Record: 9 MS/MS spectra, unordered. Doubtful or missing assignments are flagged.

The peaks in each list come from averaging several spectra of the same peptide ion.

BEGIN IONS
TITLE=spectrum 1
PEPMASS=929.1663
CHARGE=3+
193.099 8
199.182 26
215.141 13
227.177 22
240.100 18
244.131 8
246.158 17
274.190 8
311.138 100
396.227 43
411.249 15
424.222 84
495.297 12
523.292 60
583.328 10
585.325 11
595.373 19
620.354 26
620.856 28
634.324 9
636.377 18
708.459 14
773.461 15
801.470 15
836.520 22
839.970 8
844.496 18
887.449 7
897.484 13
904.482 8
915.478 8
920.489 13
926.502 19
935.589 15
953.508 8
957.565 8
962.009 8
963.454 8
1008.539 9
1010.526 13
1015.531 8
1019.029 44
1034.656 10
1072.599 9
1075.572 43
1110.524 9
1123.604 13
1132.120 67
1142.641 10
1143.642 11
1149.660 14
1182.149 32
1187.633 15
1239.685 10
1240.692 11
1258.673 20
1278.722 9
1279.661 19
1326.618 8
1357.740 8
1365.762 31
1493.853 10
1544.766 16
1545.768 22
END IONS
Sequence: Q(pyro)QALVLINEDNAKSEDVVQLALHVR
Match confidence: 99%
Competing matches: none
Matched peaks: 274.190 = y(2) | 411.249 = y(3) | 595.373 = y(5) | 708.459 = y(6) | 836.520 = y(7) | 935.589 = y(8) | 1034.656 = y(9) | 1278.722 = y(11) | 1365.762 = y(12) | 1493.853 = y(13) | 839.970 = y(15)^2 | 897.484 = y(16)^2 | 962.009 = y(17)^2 | 1019.029 = y(18)^2 | 1075.572 = y(19)^2 | 1132.120 = y(20)^2 | 240.100 = b(2) | 311.138 = b(3) | 424.222 = b(4) | 523.292 = b(5) | 636.377 = b(6) | 1010.526 = y(18)-NH3^2 | 1123.604 = y(20)-NH3^2 | 396.227 = a(4) | 495.297 = a(5) | 199.182 = LI-CO internal | 227.177 = LI internal

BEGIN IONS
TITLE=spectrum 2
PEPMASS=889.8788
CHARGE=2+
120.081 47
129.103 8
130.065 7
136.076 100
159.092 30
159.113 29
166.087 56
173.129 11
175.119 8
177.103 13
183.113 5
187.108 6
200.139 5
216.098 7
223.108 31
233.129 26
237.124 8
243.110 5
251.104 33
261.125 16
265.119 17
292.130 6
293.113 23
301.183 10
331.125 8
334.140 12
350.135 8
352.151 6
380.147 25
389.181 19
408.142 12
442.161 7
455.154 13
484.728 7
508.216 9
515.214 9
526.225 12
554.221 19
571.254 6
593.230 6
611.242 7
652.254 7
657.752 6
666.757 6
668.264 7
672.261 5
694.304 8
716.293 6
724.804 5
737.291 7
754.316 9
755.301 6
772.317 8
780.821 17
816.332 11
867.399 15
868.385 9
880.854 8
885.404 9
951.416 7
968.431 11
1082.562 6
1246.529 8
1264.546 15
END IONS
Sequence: QNGDGVGGSITYDYEGF
Match confidence: 99%
Competing matches: none
Taxon: Escherichia coli
Matched peaks: 166.087 = y(1) | 223.108 = y(2) | 352.151 = y(3) | 515.214 = y(4) | 243.110 = b(2) | 772.317 = b(9) | 885.404 = b(10) | 1264.546 = b(13) | 334.140 = y(3)-H2O | 455.154 = b(5)-NH3 | 554.221 = b(6)-NH3 | 611.242 = b(7)-NH3 | 668.264 = b(8)-NH3 | 754.316 = b(9)-H2O | 755.301 = b(9)-NH3 | 867.399 = b(10)-H2O | 868.385 = b(10)-NH3 | 1246.529 = b(13)-H2O | 237.124 = TY-CO internal | 265.119 = TY internal | 293.113 = YE internal | 350.135 = YEG internal | 380.147 = TYD internal | 408.142 = DYE internal | 442.161 = YDY internal | 120.081 = imm(F) | 136.076 = imm(Y)

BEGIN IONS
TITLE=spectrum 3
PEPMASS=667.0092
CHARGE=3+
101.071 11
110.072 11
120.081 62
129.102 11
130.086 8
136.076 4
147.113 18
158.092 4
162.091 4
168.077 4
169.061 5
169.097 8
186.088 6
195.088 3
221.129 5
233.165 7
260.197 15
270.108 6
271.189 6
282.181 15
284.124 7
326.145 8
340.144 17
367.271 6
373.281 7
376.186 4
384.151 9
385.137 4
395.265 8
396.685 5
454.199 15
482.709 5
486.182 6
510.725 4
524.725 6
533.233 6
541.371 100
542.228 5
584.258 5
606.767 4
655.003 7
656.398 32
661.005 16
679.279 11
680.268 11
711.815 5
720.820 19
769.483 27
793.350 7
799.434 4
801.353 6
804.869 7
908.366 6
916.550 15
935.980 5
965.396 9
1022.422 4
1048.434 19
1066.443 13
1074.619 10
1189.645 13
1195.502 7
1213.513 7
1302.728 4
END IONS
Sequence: QGTDTGHLN(deam)GTFLDPALIK
Match confidence: 99%
Competing matches: none
Matched peaks: 147.113 = y(1) | 260.197 = y(2) | 373.281 = y(3) | 541.371 = y(5) | 271.189 = y(5)^2 | 656.398 = y(6) | 769.483 = y(7) | 916.550 = y(8) | 1074.619 = y(10) | 1189.645 = y(11) | 1302.728 = y(12) | 799.434 = y(15)^2 | 935.980 = y(18)^2 | 186.088 = b(2) | 129.102 = y(1)-H2O | 130.086 = y(1)-NH3 | 168.077 = b(2)-H2O | 169.061 = b(2)-NH3 | 270.108 = b(3)-NH3 | 384.151 = b(4)-H2O | 385.137 = b(4)-NH3 | 486.182 = b(5)-NH3 | 679.279 = b(7)-H2O | 680.268 = b(7)-NH3 | 340.144 = b(7)-H2O^2 | 793.350 = b(8)-NH3 | 396.685 = b(8)-H2O^2 | 908.366 = b(9)-NH3 | 454.199 = b(9)-H2O^2 | 965.396 = b(10)-NH3 | 482.709 = b(10)-H2O^2 | 1066.443 = b(11)-NH3 | 533.233 = b(11)-H2O^2 | 1213.513 = b(12)-NH3 | 606.767 = b(12)-H2O^2 | 720.820 = b(14)-H2O^2 | 804.869 = b(16)-H2O^2 | 101.071 = a(1) | 158.092 = a(2) | 661.005 = parent-H2O^3 | 169.097 = PA internal | 195.088 = GH internal | 282.181 = PAL internal | 284.124 = DPA internal | 376.186 = FLD internal | 395.265 = PALI internal | 110.072 = imm(H) | 120.081 = imm(F)

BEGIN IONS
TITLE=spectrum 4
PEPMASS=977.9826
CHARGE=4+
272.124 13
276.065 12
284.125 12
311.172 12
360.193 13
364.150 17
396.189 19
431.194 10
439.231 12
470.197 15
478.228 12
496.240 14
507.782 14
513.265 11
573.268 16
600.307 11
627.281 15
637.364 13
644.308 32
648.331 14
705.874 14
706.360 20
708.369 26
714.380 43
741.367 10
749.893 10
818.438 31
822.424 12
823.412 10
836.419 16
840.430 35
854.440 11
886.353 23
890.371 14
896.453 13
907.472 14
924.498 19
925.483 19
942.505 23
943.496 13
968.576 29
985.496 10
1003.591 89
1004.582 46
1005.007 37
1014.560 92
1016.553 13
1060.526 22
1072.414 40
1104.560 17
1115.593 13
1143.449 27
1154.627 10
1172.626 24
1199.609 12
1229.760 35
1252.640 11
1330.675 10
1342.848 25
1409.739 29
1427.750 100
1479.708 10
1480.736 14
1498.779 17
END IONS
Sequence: QIVGDMPVYLTFDIDC(cam)LDPAFAPGTGTPVIGGLTSDR
Match confidence: 90%
Competing matches: none
Taxon: Escherichia coli
Matched peaks: 478.228 = y(4) | 648.331 = y(6) | 818.438 = y(8) | 1014.560 = y(10) | 507.782 = y(10)^2 | 1115.593 = y(11) | 1172.626 = y(12) | 1330.675 = y(14) | 1427.750 = y(15) | 714.380 = y(15)^2 | 1498.779 = y(16) | 749.893 = y(16)^2 | 823.412 = y(17)^2 | 907.472 = y(19)^2 | 513.265 = b(5) | 644.308 = b(6) | 741.367 = b(7) | 840.430 = b(8) | 1479.708 = b(13) | 1154.627 = y(12)-H2O | 1409.739 = y(15)-H2O | 705.874 = y(15)-NH3^2 | 496.240 = b(5)-NH3 | 627.281 = b(6)-NH3 | 822.424 = b(8)-H2O | 985.496 = b(9)-H2O | 1199.609 = b(11)-H2O | 272.124 = VGD internal | 276.065 = DC(cam) internal | 284.125 = DPA internal | 360.193 = PVY internal | 364.150 = TFD internal | 431.194 = DPAF internal

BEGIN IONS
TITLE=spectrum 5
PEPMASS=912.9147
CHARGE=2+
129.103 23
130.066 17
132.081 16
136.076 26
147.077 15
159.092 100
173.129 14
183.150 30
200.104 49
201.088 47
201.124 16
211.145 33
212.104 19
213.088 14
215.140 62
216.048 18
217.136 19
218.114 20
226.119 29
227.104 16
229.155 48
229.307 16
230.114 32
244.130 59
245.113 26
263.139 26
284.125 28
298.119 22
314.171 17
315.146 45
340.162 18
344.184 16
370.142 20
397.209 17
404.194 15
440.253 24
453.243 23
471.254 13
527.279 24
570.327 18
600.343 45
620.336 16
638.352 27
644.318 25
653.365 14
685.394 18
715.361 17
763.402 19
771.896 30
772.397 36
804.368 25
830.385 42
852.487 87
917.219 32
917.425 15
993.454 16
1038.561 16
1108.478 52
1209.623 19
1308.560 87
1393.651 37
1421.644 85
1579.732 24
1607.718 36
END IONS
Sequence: REMNIADYDAELWQA
Match confidence: 99%
Competing matches: none
Taxon: Escherichia coli
Matched peaks: 218.114 = y(2) | 404.194 = y(3) | 644.318 = b(5) | 715.361 = b(6) | 830.385 = b(7) | 993.454 = b(8) | 1108.478 = b(9) | 1308.560 = b(11) | 1421.644 = b(12) | 1607.718 = b(13) | 804.368 = b(13)^2 | 200.104 = y(2)-H2O | 201.088 = y(2)-NH3 | 1393.651 = a(12) | 1579.732 = a(13) | 314.171 = AEL internal | 136.076 = imm(Y) | 159.092 = imm(W)

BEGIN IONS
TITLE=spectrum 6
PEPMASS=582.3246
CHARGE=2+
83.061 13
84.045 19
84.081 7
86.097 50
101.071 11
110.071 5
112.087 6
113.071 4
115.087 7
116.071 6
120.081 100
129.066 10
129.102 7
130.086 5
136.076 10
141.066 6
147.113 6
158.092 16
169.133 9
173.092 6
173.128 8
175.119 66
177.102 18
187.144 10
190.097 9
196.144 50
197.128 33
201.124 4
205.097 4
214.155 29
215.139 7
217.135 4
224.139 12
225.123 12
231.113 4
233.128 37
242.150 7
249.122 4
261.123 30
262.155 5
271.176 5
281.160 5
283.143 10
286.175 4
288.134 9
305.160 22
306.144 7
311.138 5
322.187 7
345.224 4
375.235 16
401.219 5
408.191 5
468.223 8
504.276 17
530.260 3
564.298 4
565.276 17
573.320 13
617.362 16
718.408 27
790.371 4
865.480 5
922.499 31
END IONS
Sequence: QLGFTLESIR
Match confidence: 99%
Competing matches: none
Matched peaks: 175.119 = y(1) | 375.235 = y(3) | 504.276 = y(4) | 617.362 = y(5) | 718.408 = y(6) | 865.480 = y(7) | 922.499 = y(8) | 242.150 = b(2) | 158.092 = y(1)-NH3 | 224.139 = b(2)-H2O | 225.123 = b(2)-NH3 | 281.160 = b(3)-H2O | 530.260 = b(5)-NH3 | 101.071 = a(1) | 214.155 = a(2) | 271.176 = a(3) | 573.320 = parent-H2O^2 | 173.128 = SI-CO internal | 177.102 = GF-CO internal | 187.144 = TL-CO internal | 197.128 = TL-H2O internal | 201.124 = SI internal | 205.097 = GF internal | 215.139 = TL internal | 231.113 = FT-H2O internal | 249.122 = FT internal | 288.134 = GFT-H2O internal | 306.144 = GFT internal | 84.045 = imm(E-H2O) | 86.097 = imm(L/I) | 112.087 = imm(R-NH3) | 120.081 = imm(F)

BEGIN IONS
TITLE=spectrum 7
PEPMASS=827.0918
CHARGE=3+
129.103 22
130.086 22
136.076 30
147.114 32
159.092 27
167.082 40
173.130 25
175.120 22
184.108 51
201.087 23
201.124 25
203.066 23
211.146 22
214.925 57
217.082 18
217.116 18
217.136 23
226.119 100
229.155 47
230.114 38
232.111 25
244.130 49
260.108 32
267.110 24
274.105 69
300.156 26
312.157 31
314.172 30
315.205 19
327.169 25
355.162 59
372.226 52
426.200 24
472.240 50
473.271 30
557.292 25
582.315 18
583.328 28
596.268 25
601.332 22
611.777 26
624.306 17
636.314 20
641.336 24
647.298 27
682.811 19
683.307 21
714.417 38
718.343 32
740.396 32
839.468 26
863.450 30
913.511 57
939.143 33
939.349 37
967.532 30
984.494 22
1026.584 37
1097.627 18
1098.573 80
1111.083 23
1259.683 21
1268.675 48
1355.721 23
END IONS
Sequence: QMAESGVTLHADAAALAQLQTGPAK
Match confidence: 90%
Competing matches: none
Matched peaks: 147.114 = y(1) | 315.205 = y(3) | 372.226 = y(4) | 473.271 = y(5) | 601.332 = y(6) | 714.417 = y(7) | 913.511 = y(9) | 1026.584 = y(10) | 1097.627 = y(11) | 260.108 = b(2) | 129.103 = y(1)-H2O | 130.086 = y(1)-NH3 | 201.124 = y(2)-NH3 | 583.328 = y(6)-H2O | 611.777 = b(12)-H2O^2 | 647.298 = b(13)-H2O^2 | 682.811 = b(14)-H2O^2 | 683.307 = b(14)-NH3^2 | 718.343 = b(15)-H2O^2 | 232.111 = a(2) | 226.119 = GPA internal | 244.130 = SGV internal | 274.105 = ESG internal | 327.169 = TGPA internal

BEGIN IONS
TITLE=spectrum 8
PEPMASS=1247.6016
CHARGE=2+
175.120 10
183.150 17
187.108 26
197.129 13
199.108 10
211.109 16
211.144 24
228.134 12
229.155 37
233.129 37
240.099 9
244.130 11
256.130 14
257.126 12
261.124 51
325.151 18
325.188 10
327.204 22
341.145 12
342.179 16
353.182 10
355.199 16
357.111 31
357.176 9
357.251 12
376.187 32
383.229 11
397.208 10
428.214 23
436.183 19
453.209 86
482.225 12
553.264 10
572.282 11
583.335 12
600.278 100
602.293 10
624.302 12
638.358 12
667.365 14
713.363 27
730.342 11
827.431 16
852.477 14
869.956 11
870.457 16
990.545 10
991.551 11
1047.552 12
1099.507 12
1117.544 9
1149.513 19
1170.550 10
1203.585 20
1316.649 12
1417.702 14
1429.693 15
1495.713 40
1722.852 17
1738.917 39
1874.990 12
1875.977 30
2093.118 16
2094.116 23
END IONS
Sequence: QQIEAAMGGLPVEAWFDDFEIK
Match confidence: 60%
Competing matches: none
Matched peaks: 1099.507 = y(8) | 1170.550 = y(9) | 1495.713 = y(12) | 1722.852 = y(15) | 257.126 = b(2) | 240.099 = b(2)-NH3 | 353.182 = b(3)-NH3 | 482.225 = b(4)-NH3 | 553.264 = b(5)-NH3 | 624.302 = b(6)-NH3

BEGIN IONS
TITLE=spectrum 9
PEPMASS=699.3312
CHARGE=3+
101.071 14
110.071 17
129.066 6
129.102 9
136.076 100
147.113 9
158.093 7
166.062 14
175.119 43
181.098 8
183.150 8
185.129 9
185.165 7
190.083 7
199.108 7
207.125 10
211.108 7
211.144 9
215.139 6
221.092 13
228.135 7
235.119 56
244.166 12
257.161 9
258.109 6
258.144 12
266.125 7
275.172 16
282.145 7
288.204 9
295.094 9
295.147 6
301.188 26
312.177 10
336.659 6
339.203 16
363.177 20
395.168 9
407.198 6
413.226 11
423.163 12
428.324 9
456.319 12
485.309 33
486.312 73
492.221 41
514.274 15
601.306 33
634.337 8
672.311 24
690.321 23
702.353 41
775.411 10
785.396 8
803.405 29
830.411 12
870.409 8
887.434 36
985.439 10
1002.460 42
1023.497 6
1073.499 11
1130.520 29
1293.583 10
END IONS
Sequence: PHQEPTLYGAN(deam)GQTSTTHR
Match confidence: 99%
Competing matches: none
Taxon: Escherichia coli
Matched peaks: 175.119 = y(1) | 312.177 = y(2) | 413.226 = y(3) | 514.274 = y(4) | 601.306 = y(5) | 702.353 = y(6) | 830.411 = y(7) | 887.434 = y(8) | 1002.460 = y(9) | 1073.499 = y(10) | 1130.520 = y(11) | 1293.583 = y(12) | 235.119 = b(2) | 363.177 = b(3) | 492.221 = b(4) | 690.321 = b(6) | 803.405 = b(7) | 1023.497 = b(9) | 158.093 = y(1)-NH3 | 407.198 = y(7)-NH3^2 | 870.409 = y(8)-NH3 | 985.439 = y(9)-NH3 | 672.311 = b(6)-H2O | 336.659 = b(6)-H2O^2 | 785.396 = b(7)-H2O | 775.411 = a(7) | 129.066 = GA internal | 181.098 = PT-H2O internal | 199.108 = PT internal | 215.139 = TL internal | 221.092 = YG internal | 258.109 = QE internal | 266.125 = HQ internal | 395.168 = HQE internal | 101.071 = imm(Q) | 110.071 = imm(H) | 136.076 = imm(Y)

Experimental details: The origin of the sample is Escherichia coli. These are HCD spectra.